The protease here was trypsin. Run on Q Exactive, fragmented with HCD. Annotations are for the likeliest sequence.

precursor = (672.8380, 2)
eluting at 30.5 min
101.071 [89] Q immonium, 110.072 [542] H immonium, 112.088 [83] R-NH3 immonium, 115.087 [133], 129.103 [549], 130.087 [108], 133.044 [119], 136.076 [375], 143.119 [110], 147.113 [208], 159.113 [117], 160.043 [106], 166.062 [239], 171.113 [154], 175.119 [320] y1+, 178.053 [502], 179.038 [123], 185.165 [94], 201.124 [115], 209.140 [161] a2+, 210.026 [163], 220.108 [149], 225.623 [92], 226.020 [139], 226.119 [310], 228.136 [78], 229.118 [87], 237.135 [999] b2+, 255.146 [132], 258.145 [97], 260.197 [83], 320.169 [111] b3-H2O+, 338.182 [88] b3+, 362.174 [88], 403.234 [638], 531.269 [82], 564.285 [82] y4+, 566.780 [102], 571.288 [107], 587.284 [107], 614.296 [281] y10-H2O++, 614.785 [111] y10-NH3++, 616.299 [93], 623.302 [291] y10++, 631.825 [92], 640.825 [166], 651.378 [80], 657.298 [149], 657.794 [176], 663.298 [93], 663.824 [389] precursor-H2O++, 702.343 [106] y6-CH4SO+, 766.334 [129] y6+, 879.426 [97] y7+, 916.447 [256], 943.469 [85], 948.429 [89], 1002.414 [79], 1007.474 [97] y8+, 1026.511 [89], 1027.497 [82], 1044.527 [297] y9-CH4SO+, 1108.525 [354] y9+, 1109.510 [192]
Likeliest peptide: VHTQLSDEM[+15.9949]IR, near certain, 99%
PTMs: oxidation on M9 | Theoretical neutral mass: 1343.6503 Da | Matched intensity: 39% | Cleavages seen: 7 of 10 | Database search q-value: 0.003 | Measured neutral mass: 1343.661 Da